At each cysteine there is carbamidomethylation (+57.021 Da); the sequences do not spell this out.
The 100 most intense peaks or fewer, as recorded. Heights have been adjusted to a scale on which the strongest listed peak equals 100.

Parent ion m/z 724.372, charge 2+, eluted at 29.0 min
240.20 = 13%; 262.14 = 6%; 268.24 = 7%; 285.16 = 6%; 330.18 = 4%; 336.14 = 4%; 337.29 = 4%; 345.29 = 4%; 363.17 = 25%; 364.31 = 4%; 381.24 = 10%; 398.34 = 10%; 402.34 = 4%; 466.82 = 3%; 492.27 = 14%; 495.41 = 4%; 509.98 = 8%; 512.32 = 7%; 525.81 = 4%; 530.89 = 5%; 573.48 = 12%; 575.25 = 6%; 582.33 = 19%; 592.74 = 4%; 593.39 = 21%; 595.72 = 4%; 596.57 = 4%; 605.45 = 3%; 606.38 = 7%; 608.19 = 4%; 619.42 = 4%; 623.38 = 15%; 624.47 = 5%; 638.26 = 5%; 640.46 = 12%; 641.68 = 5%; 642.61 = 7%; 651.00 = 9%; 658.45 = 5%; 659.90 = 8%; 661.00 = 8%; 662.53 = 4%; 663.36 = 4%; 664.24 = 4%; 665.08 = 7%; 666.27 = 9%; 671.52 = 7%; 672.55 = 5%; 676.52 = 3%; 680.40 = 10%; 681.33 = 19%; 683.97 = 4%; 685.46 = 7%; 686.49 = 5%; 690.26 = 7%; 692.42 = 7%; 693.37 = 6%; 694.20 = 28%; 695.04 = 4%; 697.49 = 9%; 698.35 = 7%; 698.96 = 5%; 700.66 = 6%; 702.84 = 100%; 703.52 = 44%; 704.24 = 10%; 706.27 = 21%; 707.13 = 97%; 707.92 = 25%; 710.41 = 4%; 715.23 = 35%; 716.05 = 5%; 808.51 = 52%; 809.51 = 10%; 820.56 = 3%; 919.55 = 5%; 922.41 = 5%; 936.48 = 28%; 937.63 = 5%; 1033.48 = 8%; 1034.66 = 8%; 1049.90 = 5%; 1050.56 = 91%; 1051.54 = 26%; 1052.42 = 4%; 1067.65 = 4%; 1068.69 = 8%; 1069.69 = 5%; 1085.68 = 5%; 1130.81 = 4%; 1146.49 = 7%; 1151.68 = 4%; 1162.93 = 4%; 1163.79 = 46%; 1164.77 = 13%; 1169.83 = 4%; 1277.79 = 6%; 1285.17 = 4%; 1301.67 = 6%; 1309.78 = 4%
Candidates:
1) (carb)-KLLNQSQTETDK	uncertain, 45%
2) K(carb)LLNQSQTETDK	uncertain, 40%
The fragments leave the site open.
Source protein: Oligopeptide-binding protein OppA (oppA, P24141) | Neutral mass: 1446.729 Da
Identified fragments (best match): 262.14 y2, 363.17 y3, 492.27 y4, 593.39 y5, 808.51 y7, 936.48 y8, 1050.56 y9, 1163.79 y10, 582.33 y10++, 398.34 b3, 512.32 b4, 640.46 b5, 1085.68 b9, 1301.67 b11, 345.29 y3-H2O, 919.55 y8-NH3, 1033.48 y9-NH3, 573.48 y10-H2O++, 268.24 b2-NH3, 381.24 b3-NH3, 495.41 b4-NH3, 623.38 b5-NH3, 710.41 b6-NH3, 1067.65 b9-H2O, 1068.69 b9-NH3, 715.23 precursor-H2O++, 364.31 y3 13C, 624.47 b5-NH3 13C, 809.51 y7 13C, 937.63 y8 13C, 1051.54 y9 13C, 1069.69 b9-NH3 13C, 1164.77 y10 13C

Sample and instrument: organism=Bacillus subtilis subsp. subtilis str. 168. The sample: strain: 168 trp+; material: cells; extract: Lys-C digest; method: LTQ Orbitrap Elite, CID. Fragmentation was done with CID. Fragment m/z values are accurate only to about 0.5.